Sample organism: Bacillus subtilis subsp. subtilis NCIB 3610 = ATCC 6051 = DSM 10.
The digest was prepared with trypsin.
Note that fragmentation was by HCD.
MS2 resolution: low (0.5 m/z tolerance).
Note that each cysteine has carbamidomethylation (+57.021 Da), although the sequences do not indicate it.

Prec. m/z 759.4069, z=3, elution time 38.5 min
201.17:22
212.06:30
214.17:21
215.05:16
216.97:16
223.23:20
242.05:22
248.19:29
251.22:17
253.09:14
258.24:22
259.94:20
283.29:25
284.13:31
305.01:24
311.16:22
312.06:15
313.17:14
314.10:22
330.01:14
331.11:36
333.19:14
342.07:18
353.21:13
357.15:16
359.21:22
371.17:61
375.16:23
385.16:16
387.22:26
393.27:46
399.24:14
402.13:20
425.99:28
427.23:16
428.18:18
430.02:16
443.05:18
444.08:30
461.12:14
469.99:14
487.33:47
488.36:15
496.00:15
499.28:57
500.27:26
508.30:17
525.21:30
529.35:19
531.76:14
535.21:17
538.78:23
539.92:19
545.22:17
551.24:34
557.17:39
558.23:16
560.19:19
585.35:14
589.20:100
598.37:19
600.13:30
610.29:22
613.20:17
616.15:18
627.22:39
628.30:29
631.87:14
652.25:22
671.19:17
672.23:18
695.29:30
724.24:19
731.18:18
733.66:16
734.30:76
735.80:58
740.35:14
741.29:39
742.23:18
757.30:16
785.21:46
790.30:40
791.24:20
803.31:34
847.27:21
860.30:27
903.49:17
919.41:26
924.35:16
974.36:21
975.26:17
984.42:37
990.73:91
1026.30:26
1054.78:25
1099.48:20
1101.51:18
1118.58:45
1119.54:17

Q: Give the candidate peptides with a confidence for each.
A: APGGFQLSTDALQAEYKKPVR 99%

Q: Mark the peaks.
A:
371.17 → y3
499.28 → y4
627.22 → y5
790.30 → y6
919.41 → y7
990.73 → y8
1118.58 → y9
803.31 → y14^2
1026.30 → y18^2
1054.78 → y19^2
735.80 → y20^3
430.02 → b5
671.19 → b7
974.36 → b10
353.21 → y3-H2O
740.35 → b8-H2O
500.27 → y4 M+1
791.24 → y6 M+1
975.26 → b10 M+1
1119.54 → y9 M+1

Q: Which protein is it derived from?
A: N-acetyl-S-alkylcysteine monooxygenase (cmoO, O34846), residues 109 to 129.

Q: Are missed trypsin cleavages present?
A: No cut occurred after K17, so the count is 1.

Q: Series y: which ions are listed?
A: y3, y4, y5, y6, y7, y8, y9, y14, y18, y19 and y20.

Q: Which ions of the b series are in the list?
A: b5, b7 and b10.